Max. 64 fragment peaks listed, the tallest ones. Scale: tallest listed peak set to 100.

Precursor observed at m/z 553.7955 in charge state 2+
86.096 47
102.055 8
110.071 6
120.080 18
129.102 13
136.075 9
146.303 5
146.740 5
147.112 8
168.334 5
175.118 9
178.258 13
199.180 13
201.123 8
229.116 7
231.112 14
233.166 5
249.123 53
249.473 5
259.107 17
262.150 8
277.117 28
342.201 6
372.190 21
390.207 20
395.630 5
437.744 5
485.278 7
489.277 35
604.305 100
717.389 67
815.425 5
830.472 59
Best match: EFLLDVQSR
Probability correct: 0.99
Theoretical neutral mass: 1105.5768 Da
Backbone bonds with an ion: 5 of 8
Interpreted peaks:
86.10 imm(L/I)
102.06 a1
120.08 imm(F)
175.12 y1
201.12 LD-28 internal
229.12 LD internal
249.12 a2
259.11 b2-18
262.15 y2
277.12 b2
342.20 LLD internal
372.19 b3-18
485.28 b4-18
489.28 y4
604.31 y5
830.47 y7

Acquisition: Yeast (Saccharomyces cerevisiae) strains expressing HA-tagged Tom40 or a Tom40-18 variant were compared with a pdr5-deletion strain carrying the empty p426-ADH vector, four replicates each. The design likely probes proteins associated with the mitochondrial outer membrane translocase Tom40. Sample details: organism: Saccharomyces cerevisiae. Digestion protease: trypsin. For these spectra the fragmentation method was HCD.